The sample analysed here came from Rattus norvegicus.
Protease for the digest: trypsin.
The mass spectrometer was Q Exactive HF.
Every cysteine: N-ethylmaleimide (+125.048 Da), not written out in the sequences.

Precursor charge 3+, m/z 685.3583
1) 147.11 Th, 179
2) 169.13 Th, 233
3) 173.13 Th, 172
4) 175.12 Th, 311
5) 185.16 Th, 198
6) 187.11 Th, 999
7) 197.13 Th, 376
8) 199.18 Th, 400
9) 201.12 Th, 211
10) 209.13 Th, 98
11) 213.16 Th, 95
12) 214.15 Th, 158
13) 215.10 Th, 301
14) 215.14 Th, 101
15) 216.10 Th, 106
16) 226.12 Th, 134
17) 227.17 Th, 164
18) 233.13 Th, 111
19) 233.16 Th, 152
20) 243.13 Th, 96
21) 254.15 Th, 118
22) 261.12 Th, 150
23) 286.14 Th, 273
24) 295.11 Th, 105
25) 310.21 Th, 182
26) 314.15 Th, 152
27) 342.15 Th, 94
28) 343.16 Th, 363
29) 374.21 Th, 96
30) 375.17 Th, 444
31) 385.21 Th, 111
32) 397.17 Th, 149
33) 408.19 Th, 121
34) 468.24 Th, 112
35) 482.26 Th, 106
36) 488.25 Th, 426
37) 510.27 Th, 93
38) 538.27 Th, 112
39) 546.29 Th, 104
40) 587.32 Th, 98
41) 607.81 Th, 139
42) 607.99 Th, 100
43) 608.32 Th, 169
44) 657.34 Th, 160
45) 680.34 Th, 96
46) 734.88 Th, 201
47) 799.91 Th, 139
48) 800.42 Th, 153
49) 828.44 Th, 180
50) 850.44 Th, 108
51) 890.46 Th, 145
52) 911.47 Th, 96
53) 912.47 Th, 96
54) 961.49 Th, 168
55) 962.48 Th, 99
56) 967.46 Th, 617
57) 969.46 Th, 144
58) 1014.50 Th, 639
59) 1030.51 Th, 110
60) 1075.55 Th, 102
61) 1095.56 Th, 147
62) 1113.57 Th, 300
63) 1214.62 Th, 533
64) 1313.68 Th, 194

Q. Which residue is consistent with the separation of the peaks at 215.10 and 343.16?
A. Difference 128.06, in line with glutamine (Q) (residue mass 128.06).

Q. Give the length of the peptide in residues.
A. The peptide has 18 residues.

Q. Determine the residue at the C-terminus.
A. Lysine, i.e. K.

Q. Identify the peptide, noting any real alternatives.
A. DVQIGDIVTVGECRPLSK
Certainty: very high

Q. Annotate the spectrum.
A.
187.11  a(2)
1014.50  y(8)
1214.62  y(10)
343.16  b(3)
215.10  b(2)
1113.57  y(9)
286.14  internal IGD
1313.68  y(11)
828.44  y(6)
147.11  y(1)
961.49  y(17)-17^2
657.34  y(11)^2
1095.56  y(9)-18
799.91  y(14)^2
607.81  y(10)^2
385.21  internal GDIV
911.47  y(16)-18^2

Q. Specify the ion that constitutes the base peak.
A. m/z 187.11 corresponds to a(2), i.e. the first 2 residues (DV), charge 1+, minus CO.

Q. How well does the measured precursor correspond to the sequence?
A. We calculate m/z 685.3577, so the error is +0.8 ppm.

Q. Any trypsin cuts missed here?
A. Count: 0.

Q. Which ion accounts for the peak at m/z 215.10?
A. m/z: 215.10 | Ion: b(2) | Description: the first 2 residues (DV), charge 1+